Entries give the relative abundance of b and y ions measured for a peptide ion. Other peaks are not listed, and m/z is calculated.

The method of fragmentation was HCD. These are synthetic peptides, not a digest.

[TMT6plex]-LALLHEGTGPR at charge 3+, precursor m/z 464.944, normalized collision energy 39
175.1190  6% "y1"
272.1717  4% "y2"
329.1932  6% "y3"
343.2543  19% "b1"
377.1855  16% "y7(2+)"
389.2628  6% "b5(2+)"
414.2914  75% "b2"
430.2408  5% "y4"
453.7841  4% "b6(2+)"
482.2949  2% "b7(2+)"
487.2623  52% "y5"
527.3754  100% "b3"
616.3049  51% "y6"
640.4595  49% "b4"
753.3638  13% "y7"
866.4479  2% "y8"

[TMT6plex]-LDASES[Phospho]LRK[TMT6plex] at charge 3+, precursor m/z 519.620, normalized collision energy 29
266.6920  13% "y2(2+)"
323.2341  100% "y3(2+)"
343.2543  3% "b1"
376.2757  12% "y1"
406.7333  5% "y4(2+)"
458.2812  22% "b2"
471.2546  1% "y5(2+)"
529.3184  3% "b3"
550.2891  10% "y7(2+)"
591.2919  3% "b8(2+)"
616.3503  4% "b4"
745.3929  5% "b5"

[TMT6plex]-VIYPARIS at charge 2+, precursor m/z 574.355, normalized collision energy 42
106.0499  2% "y1"
219.1339  6% "y2"
329.2386  59% "b1"
375.2350  6% "y3"
442.3227  69% "b2"
465.2921  47% "b6(2+)"
543.3250  23% "y5"
605.3860  100% "b3"
702.4388  5% "b4"
706.3882  23% "y6"
773.4759  21% "b5"
819.4723  36% "y7"

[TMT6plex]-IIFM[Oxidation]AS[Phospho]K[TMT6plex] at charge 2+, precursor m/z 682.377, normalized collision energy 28
343.2543  100% "b1"
376.2757  81% "y1"
456.3383  68% "b2"
543.2741  8% "y2"
603.4067  29% "b3"
614.3112  5% "y3"
750.4421  12% "b4"
761.3466  6% "y4"
821.4792  7% "b5"
908.4150  9% "y5"
1021.4991  7% "y6"

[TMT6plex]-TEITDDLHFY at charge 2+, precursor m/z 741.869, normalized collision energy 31
329.1496  5% "y2"
331.2179  2% "b1"
460.2605  4% "b2"
466.2085  11% "y3"
573.3445  8% "b3"
577.7982  53% "b8(2+)"
579.2925  5% "y4"
651.3324  14% "b9(2+)"
674.3922  3% "b4"
694.3195  2% "y5"
789.4192  11% "b5"
904.4461  81% "b6"
1017.5302  100% "b7"
1154.5891  4% "b8"

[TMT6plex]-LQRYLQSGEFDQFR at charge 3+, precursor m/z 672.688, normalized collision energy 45
175.1190  86% "y1"
314.2106  26% "b3(2+)"
322.1874  18% "y2"
343.2543  52% "b1"
395.7423  6% "b4(2+)"
450.2459  100% "y3"
452.2843  7% "b5(2+)"
471.3128  39% "b2"
516.3136  13% "b6(2+)"
559.8296  6% "b7(2+)"
565.2729  12% "y4"
588.3403  18% "b8(2+)"
627.4139  4% "b3"
652.8616  31% "b9(2+)"
712.3413  19% "y5"
726.3959  4% "b10(2+)"
783.9093  16% "b11(2+)"
790.4773  3% "b4"
841.3839  5% "y6"
847.9386  1% "b12(2+)"
898.4053  16% "y7"
903.5613  6% "b5"
985.4374  24% "y8"
1031.6199  2% "b6"
1113.4960  10% "y9"
1175.6735  2% "b8"
1226.5801  9% "y10"
1304.7161  3% "b9"
1389.6433  7% "y11"
1566.8114  1% "b11"

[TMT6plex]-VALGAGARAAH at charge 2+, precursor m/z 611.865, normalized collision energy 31
156.0768  92% "y1"
227.1139  14% "y2"
298.1510  10% "y3"
329.2386  90% "b1"
400.2757  64% "b2"
463.2927  49% "b8(2+)"
498.8112  15% "b9(2+)"
513.3598  56% "b3"
534.3298  68% "b10(2+)"
570.3813  16% "b4"
582.3107  13% "y6"
641.4184  17% "b5"
653.3478  10% "y7"
698.4398  9% "b6"
710.3693  65% "y8"
769.4769  10% "b7"
823.4533  38% "y9"
894.4904  100% "y10"

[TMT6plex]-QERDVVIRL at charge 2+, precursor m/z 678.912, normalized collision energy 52
132.1019  3% "y1"
288.2030  28% "y2"
358.2288  55% "b1"
379.7034  100% "b4(2+)"
401.2871  5% "y3"
429.2375  17% "b5(2+)"
478.7718  5% "b6(2+)"
487.2714  38% "b2"
599.4239  17% "y5"
643.3725  9% "b3"
758.3994  23% "b4"
857.4678  6% "b5"
956.5363  5% "b6"

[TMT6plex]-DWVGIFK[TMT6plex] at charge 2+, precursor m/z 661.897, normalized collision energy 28
345.1971  85% "b1"
376.2757  33% "y1"
523.3442  49% "y2"
531.2765  53% "b2"
630.3448  72% "b3"
636.4282  13% "y3"
687.3663  22% "b4"
693.4497  100% "y4"
792.5181  33% "y5"
800.4504  40% "b5"
947.5188  17% "b6"
978.5974  34% "y6"